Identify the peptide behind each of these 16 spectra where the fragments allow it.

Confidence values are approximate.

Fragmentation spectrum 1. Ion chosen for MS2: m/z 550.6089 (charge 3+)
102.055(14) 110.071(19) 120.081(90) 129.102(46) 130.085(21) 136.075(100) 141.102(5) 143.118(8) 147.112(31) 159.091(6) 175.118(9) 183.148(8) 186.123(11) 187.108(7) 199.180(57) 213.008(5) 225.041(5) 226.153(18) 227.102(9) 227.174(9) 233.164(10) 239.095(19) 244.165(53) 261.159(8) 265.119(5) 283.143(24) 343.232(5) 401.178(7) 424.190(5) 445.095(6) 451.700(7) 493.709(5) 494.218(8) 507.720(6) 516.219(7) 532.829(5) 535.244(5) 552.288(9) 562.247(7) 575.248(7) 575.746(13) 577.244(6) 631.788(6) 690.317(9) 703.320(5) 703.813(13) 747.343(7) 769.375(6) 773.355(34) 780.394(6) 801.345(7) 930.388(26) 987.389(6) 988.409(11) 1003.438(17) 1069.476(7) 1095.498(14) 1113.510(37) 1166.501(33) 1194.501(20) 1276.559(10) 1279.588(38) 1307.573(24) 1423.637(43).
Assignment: LIFYPEETYLVPK with a calcium ion in place of two protons (+37.947 Da); the site is not settled, probability 0.90
Ions assigned: 102.055 = imm E | 120.081 = imm F | 129.102 = y1-H2O | 130.085 = y1-NH3 | 136.075 = imm Y | 147.112 = y1 | 199.180 = a2 | 226.153 = y2-H2O | 227.174 = b2 | 233.164 = int. IF-CO | 244.165 = y2 | 261.159 = int. IF | 265.119 = int. TY | 343.232 = y3 | 703.320 = y11-H2O++ | 703.813 = y11-NH3++ | 773.355 = a6 | 801.345 = b6 | 930.388 = b7 | 1095.498 = y9-H2O | 1113.510 = y9 | 1166.501 = a9 | 1194.501 = b9 | 1279.588 = a10 | 1307.573 = b10 | 1423.637 = y11

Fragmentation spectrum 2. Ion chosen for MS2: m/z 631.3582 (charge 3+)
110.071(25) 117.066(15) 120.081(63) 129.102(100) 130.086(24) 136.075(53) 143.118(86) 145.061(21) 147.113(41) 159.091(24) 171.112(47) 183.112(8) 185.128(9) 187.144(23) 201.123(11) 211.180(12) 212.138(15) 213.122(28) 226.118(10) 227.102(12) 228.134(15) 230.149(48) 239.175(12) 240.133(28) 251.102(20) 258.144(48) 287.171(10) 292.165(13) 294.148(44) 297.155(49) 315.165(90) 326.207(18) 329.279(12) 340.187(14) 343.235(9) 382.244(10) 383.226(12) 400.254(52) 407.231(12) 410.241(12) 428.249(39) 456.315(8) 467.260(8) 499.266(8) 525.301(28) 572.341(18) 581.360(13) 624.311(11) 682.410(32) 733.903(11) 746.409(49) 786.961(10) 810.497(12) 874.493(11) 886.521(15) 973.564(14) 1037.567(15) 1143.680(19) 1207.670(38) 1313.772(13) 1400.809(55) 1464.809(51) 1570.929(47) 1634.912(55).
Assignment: unknown

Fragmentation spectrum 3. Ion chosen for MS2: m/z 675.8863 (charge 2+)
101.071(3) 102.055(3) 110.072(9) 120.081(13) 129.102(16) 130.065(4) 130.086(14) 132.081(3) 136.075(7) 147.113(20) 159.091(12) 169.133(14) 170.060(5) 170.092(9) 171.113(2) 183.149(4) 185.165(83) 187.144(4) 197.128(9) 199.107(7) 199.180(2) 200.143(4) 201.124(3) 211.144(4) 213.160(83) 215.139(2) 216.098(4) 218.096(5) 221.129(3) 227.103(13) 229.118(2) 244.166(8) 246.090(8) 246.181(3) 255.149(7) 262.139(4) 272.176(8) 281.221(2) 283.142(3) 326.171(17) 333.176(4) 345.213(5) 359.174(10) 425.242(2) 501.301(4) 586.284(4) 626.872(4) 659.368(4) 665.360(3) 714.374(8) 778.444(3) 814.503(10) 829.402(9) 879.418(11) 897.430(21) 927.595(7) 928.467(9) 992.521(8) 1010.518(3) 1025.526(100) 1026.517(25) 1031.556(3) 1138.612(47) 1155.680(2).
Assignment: IVLPVDFVIADK, carrying a sodium ion in place of a proton (+21.982 Da) at an undetermined site, probability 0.90
Ions assigned: 120.081 = imm F | 129.102 = y1-H2O | 130.086 = y1-NH3 | 147.113 = y1 | 169.133 = int. PV-CO | 183.149 = int. LP-CO | 185.165 = a2 | 197.128 = int. PV | 211.144 = int. LP | 213.160 = b2 | 262.139 = y2 | 333.176 = y3 | 659.368 = b6 | 829.402 = y7 | 928.467 = y8 | 1025.526 = y9 | 1138.612 = y10

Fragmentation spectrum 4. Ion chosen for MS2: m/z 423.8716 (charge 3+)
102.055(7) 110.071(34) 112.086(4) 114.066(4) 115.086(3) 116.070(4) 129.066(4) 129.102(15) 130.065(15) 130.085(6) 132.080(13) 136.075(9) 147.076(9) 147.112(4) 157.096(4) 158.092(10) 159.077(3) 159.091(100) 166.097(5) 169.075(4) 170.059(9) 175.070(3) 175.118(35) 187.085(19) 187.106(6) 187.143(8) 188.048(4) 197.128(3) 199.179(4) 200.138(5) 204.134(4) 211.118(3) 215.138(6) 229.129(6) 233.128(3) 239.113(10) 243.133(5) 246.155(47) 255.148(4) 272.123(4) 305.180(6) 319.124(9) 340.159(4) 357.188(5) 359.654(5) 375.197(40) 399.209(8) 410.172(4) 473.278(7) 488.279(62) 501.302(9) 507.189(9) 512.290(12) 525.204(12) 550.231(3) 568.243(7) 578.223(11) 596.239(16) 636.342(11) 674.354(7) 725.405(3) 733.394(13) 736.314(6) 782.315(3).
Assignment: unassigned

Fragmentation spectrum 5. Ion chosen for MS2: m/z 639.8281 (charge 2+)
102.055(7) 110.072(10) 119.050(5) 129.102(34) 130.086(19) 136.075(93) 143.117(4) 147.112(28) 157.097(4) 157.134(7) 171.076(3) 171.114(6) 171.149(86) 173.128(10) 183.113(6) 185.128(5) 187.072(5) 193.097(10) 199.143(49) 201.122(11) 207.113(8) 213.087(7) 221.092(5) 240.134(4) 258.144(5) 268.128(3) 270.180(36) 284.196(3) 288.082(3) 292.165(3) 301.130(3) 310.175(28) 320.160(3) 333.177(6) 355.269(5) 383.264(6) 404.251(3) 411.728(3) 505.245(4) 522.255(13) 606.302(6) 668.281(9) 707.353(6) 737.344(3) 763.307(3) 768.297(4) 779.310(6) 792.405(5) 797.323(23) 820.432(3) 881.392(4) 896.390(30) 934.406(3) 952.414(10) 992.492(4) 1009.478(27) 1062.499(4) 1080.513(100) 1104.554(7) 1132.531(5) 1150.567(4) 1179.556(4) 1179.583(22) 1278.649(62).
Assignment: VVALVESPEGEK and a sodium ion in place of a proton (+21.982 Da), position not fixed by the fragments, probability 0.90
Ions assigned: 102.055 = imm E | 129.102 = y1-H2O | 130.086 = y1-NH3 | 143.117 = int. VA-CO | 147.112 = y1 | 157.134 = int. AL-CO | 171.114 = int. VA | 171.149 = a2 | 185.128 = int. AL | 187.072 = int. GE | 199.143 = b2 | 258.144 = y2-H2O | 270.180 = b3 | 284.196 = int. VAL | 333.177 = y3 | 355.269 = a4 | 383.264 = b4 | 505.245 = y9++ | 668.281 = y6 | 779.310 = y7-H2O | 797.323 = y7 | 896.390 = y8 | 1009.478 = y9 | 1062.499 = y10-H2O | 1080.513 = y10 | 1179.583 = y11 | 1278.649 = prec

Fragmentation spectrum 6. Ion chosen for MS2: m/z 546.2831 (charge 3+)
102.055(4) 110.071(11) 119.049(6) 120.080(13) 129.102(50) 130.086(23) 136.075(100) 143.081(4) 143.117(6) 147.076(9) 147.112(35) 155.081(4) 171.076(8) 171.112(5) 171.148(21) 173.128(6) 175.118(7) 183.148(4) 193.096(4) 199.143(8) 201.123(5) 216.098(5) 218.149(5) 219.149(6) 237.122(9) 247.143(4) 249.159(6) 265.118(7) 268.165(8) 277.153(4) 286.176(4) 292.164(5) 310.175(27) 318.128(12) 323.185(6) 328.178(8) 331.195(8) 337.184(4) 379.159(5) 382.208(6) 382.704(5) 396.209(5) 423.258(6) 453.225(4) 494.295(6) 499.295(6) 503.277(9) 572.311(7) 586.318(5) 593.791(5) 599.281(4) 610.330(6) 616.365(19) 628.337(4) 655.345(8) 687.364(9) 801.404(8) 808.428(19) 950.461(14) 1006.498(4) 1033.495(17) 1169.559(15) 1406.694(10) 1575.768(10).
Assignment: TRK(+57.02)ETYNTYIYK, probability 0.65
Ions assigned: 102.055 = imm E | 129.102 = y1-H2O | 130.086 = y1-NH3 | 136.075 = imm Y | 147.076 = y2-NH3++ | 147.112 = y1 | 216.098 = int. NT | 237.122 = int. TY-CO | 249.159 = int. YI-CO | 265.118 = int. TY | 277.153 = int. YI | 292.164 = y2-H2O | 310.175 = y2 | 328.178 = b5-H2O++ | 337.184 = b5++ | 379.159 = int. TYN | 423.258 = y3 | 572.311 = b4 | 586.318 = y4 | 599.281 = b9-NH3++ | 655.345 = b5-H2O | 687.364 = y5 | 801.404 = y6 | 950.461 = b7 | 1033.495 = b8-H2O

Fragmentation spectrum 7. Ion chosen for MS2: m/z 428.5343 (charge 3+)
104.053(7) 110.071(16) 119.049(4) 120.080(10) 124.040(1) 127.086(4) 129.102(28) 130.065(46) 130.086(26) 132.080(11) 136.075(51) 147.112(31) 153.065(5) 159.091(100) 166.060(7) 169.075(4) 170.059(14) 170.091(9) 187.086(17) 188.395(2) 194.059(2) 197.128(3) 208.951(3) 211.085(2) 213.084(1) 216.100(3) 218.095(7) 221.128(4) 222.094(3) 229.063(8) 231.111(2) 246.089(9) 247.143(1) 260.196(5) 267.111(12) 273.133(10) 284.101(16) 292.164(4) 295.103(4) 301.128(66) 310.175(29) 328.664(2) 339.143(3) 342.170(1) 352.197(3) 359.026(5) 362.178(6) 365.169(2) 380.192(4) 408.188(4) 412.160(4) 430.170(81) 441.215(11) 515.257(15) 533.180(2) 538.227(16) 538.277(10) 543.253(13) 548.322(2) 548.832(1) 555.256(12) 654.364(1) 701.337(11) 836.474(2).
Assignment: not identified

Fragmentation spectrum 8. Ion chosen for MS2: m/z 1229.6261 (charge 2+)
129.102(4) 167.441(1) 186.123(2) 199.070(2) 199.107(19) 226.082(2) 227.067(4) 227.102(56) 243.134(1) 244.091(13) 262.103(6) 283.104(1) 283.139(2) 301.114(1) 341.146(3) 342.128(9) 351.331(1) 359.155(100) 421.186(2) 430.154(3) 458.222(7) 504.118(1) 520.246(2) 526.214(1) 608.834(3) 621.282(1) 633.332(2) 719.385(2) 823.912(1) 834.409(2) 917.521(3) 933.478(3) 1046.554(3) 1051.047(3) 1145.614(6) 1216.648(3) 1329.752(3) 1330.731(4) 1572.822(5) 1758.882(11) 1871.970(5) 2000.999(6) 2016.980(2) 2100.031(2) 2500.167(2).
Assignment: not identified

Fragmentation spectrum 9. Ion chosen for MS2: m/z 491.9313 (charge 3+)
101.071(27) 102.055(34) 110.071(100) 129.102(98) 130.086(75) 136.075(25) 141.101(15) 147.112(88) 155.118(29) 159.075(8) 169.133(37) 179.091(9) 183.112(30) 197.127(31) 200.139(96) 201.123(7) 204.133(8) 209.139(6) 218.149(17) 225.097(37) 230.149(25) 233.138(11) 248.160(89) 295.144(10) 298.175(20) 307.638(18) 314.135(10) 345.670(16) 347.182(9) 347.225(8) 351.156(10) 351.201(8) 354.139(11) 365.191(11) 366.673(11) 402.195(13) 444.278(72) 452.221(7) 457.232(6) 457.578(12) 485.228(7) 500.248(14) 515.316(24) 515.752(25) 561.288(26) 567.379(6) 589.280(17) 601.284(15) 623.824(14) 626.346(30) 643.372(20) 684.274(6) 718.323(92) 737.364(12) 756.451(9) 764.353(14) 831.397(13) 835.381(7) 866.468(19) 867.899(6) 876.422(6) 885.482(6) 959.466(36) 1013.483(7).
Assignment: unassigned

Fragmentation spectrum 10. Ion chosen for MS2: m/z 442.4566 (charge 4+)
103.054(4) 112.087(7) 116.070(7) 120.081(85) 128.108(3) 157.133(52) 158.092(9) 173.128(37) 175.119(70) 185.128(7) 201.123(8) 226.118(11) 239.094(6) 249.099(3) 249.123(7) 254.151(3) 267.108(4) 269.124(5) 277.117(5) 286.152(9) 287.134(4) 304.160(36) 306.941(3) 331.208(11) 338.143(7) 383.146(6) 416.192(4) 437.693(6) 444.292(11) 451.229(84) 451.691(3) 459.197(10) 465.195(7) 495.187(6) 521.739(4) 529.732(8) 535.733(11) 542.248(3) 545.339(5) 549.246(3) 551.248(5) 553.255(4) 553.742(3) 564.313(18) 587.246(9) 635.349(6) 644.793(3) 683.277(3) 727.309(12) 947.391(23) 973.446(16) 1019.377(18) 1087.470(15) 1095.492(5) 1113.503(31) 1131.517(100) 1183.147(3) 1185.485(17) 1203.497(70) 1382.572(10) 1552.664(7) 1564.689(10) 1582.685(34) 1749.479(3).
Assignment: AISIMNSFVSDIFER and a calcium ion in place of two protons (+37.947 Da), position not fixed by the fragments, probability 0.40
Ions assigned: 112.087 = imm R-NH3 | 120.081 = imm F | 157.133 = a2 | 158.092 = y1-NH3 | 173.128 = int. IS-CO | 175.119 = y1 | 185.128 = b2 | 201.123 = int. IS | 226.118 = y3++ | 249.123 = int. FE-CO | 254.151 = b3-H2O | 277.117 = int. FE | 286.152 = y2-H2O | 287.134 = y2-NH3 | 304.160 = y2 | 451.229 = y3 | 564.313 = y4 | 683.277 = y11-NH3++ | 1185.485 = b11-H2O | 1203.497 = b11 | 1382.572 = y11 | 1582.685 = y13

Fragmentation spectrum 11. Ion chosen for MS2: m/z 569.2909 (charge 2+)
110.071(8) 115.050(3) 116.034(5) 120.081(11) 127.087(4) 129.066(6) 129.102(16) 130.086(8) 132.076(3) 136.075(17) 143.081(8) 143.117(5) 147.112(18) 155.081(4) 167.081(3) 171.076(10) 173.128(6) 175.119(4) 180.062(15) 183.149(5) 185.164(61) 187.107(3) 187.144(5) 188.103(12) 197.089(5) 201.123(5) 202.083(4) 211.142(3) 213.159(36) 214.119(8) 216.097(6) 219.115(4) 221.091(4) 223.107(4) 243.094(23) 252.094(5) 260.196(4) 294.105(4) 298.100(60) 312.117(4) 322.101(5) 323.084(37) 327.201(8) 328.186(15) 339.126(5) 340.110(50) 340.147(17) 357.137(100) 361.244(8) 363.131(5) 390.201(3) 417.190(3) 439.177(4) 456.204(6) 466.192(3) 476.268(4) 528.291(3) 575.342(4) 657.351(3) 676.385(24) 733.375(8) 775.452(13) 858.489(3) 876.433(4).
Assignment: NTM(+15.99)VTVDTLK, probability 0.90
Ions assigned: 129.102 = y1-H2O | 130.086 = y1-NH3 | 147.112 = y1 | 188.103 = a2 | 216.097 = b2 | 260.196 = y2 | 361.244 = y3 | 363.131 = b3 | 476.268 = y4 | 575.342 = y5 | 676.385 = y6 | 775.452 = y7 | 858.489 = y8-CH4SO

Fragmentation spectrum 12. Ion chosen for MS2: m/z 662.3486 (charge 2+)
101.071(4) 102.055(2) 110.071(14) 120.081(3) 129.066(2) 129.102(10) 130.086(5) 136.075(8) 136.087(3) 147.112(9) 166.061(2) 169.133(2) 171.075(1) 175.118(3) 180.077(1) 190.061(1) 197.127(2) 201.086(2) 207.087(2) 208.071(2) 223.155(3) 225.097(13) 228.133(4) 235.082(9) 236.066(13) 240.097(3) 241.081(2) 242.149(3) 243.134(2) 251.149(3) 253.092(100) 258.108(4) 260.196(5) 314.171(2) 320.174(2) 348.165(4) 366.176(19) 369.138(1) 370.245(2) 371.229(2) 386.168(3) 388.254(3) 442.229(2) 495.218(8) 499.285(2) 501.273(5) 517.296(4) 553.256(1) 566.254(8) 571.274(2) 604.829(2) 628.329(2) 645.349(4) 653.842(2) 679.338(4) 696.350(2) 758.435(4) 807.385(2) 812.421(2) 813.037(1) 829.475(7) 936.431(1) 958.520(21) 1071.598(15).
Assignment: none found

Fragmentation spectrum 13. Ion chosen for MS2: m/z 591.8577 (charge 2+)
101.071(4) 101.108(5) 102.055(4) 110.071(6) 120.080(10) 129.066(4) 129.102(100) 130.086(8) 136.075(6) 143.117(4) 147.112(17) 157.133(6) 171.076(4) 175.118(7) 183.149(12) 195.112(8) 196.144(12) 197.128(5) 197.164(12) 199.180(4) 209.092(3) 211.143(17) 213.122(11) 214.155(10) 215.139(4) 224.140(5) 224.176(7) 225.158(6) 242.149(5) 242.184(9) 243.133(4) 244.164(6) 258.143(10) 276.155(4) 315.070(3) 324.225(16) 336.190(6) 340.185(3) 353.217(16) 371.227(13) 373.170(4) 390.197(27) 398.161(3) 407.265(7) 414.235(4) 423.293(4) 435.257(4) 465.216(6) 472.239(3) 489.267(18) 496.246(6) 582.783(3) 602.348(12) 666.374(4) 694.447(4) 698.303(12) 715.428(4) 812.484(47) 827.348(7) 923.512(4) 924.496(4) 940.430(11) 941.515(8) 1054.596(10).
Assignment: not identified

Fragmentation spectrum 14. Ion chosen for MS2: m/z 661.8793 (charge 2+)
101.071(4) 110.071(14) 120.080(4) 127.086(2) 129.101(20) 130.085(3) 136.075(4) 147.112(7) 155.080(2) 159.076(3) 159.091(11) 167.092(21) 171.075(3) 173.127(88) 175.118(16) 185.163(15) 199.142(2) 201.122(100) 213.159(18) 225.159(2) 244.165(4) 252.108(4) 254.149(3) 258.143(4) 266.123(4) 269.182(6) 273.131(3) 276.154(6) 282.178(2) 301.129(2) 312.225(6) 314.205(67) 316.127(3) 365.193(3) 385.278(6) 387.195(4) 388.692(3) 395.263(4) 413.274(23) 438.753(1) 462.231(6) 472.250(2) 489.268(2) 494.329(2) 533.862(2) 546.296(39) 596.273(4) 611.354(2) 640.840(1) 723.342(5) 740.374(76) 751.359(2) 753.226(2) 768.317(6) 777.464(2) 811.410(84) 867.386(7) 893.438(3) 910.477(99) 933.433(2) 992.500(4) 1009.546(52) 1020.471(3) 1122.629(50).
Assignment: TVLVVAH(+57.02)GNSLR, probability 0.75
Ions assigned: 110.071 = imm H | 173.127 = a2 | 175.118 = y1 | 185.163 = int. VL-CO | 199.142 = int. VV | 201.122 = b2 | 213.159 = int. VL | 252.108 = int. H(+57.02)G | 266.123 = int. AH(+57.02) | 312.225 = int. VLV | 314.205 = b3 | 365.193 = int. VAH(+57.02) | 385.278 = a4 | 395.263 = b4-H2O | 413.274 = b4 | 472.250 = y4-NH3 | 494.329 = b5-H2O | 546.296 = y5 | 611.354 = y11++ | 723.342 = y6-NH3 | 740.374 = y6 | 777.464 = b7 | 811.410 = y7 | 910.477 = y8 | 1009.546 = y9 | 1122.629 = y10

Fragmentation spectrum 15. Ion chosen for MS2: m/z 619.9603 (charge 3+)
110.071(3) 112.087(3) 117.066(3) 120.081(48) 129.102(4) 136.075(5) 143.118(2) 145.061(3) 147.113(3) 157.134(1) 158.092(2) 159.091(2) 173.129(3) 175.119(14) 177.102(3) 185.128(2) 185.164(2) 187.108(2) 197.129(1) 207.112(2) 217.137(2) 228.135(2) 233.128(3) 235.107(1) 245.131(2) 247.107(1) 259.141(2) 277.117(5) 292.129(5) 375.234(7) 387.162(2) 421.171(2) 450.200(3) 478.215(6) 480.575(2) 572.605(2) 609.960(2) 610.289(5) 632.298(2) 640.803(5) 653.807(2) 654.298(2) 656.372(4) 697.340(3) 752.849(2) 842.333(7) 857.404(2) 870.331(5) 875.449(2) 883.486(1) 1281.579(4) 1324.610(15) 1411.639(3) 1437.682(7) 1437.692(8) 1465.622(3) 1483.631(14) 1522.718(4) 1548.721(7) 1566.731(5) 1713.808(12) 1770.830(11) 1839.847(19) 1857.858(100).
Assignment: not identified

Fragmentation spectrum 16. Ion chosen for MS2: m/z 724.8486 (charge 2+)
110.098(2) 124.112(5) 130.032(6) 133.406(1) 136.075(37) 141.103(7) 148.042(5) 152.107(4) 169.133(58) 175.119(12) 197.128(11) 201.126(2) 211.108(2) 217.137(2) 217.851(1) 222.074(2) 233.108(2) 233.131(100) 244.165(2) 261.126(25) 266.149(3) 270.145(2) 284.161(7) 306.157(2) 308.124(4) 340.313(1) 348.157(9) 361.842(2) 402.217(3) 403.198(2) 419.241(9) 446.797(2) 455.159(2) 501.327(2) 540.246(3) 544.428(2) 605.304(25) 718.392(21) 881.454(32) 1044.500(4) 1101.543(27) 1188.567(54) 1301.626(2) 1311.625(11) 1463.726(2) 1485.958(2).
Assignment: no reliable match

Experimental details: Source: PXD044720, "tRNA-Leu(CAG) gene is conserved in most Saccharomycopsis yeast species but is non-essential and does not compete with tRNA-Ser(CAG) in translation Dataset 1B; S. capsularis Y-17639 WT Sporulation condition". The origin of the sample is Saccharomycopsis capsularis. The study asks whether the conserved tRNA-Leu(CAG) gene in Saccharomycopsis yeasts contributes to translation of CUG codons as leucine, particularly in sporulation genes. This dataset holds proteomic peak lists from wild-type S. capsularis grown under sporulation conditions, used to detect the amino acid at CUG codon sites. Cells from YM agar (25 °C, 24 days) lysed and digested with LysC/trypsin using Preomics iST kit, with or without iST fractionation; C18 nanoLC, 60 or 180 min gradient, Q Exactive DDA top-12 HCD. Proteins were subjected to digestion with trypsin. Measurements were performed with Q Exactive as the instrument. The peak lists were processed by MaxQuant, which moves fragments of known charge to their 1+ m/z.